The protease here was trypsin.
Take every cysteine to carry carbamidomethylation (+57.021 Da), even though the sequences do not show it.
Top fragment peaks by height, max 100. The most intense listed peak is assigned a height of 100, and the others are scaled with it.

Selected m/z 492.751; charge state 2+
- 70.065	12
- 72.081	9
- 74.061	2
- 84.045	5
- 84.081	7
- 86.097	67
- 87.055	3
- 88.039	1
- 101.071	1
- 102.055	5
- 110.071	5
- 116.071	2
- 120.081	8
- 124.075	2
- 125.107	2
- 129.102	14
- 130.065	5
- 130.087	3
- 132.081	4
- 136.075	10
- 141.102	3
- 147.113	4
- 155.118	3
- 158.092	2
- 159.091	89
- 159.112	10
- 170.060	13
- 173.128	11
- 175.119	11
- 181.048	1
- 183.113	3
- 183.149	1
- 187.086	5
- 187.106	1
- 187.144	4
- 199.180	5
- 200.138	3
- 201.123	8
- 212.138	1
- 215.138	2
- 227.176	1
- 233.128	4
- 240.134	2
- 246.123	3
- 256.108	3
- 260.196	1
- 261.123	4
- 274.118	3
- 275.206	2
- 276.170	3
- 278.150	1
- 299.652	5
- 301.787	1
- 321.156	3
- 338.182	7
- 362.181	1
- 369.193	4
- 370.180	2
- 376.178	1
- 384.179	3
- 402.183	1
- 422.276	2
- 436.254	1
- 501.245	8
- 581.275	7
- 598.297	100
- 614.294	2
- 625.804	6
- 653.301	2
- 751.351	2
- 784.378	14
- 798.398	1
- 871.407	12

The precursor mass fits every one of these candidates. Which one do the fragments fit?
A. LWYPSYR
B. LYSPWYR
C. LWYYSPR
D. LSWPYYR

Option: D; peptide: LSWPYYR. b and y ions matched: 3 for A, 3 for B, 2 for C and 8 for D.

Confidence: confident
Peak labels:
immonium P 70.065
immonium L/I 86.097
immonium Y 136.075
y(1)-NH3+ 158.092
immonium W 159.091
a(2)+ 173.128
y(1)+ 175.119
b(2)-H2O+ 183.113
b(2)+ 201.123
int(PY-CO) 233.128
int(SW-CO) 246.123
int(SW-H2O) 256.108
int(PY) 261.123
int(SW) 274.118
y(4)++ 299.652
y(2)-NH3+ 321.156
y(2)+ 338.182
b(3)-H2O+ 369.193
y(5)-NH3++ 384.179
y(3)+ 501.245
y(4)-NH3+ 581.275
y(4)+ 598.297
y(5)+ 784.378
y(6)+ 871.407